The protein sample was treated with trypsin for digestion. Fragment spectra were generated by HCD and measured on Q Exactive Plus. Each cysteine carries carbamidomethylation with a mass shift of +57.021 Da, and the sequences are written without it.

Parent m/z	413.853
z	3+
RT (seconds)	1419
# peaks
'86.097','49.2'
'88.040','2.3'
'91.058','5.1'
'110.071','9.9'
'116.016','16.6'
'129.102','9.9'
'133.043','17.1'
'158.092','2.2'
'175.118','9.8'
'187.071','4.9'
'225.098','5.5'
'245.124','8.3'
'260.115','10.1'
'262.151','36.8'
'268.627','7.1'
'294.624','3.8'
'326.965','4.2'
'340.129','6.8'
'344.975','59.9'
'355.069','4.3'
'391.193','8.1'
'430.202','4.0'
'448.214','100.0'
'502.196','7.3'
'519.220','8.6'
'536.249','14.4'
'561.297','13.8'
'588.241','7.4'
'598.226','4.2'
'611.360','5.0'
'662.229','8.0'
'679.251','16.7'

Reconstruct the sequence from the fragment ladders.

The 3+ precursor at m/z 413.853 corresponds to a neutral mass of 1238.537 Da.

The y-ion series, read from the C-terminus, with a start of 19.018 (water plus a proton):
y1 175.118: +156.100 = R
y2 262.151: +87.033 = S
y3 391.193: +129.042 = E
y4 448.214: +57.021 = G
y5 561.297: +113.083 = L/I
The gap from the last y ion to the whole peptide (MH+) is 678.25, which corresponds to a stretch that the mass alone does not identify

The b-ion series, read from the N-terminus, with a start of 1.007 (one proton):
b? 519.220: +518.213 = a stretch that the mass alone does not identify
b? 679.251: +160.031 = C(+57.02)

Combined: [518.213 Da]CLGESR. These steps give only the mass of each gap. Each L may be isoleucine.

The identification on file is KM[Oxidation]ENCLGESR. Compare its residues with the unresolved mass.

518.213 = KM[Oxidation]EN (calculated 518.216)
Total: 1238.538 Da calculated, 1238.537 Da from the precursor.

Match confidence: confident
Ion assignments: 86.097 = immonium L/I, 133.043 = immonium C(cam), 158.092 = y1-NH3, 175.118 = y1, 187.071 = internal GE, 245.124 = y2-NH3, 260.115 = b4²⁺, 262.151 = y2, 340.129 = b5²⁺, 391.193 = y3, 430.202 = y4-H2O, 448.214 = y4, 502.196 = b4-NH3, 519.220 = b4, 561.297 = y5, 662.229 = b5-NH3, 679.251 = b5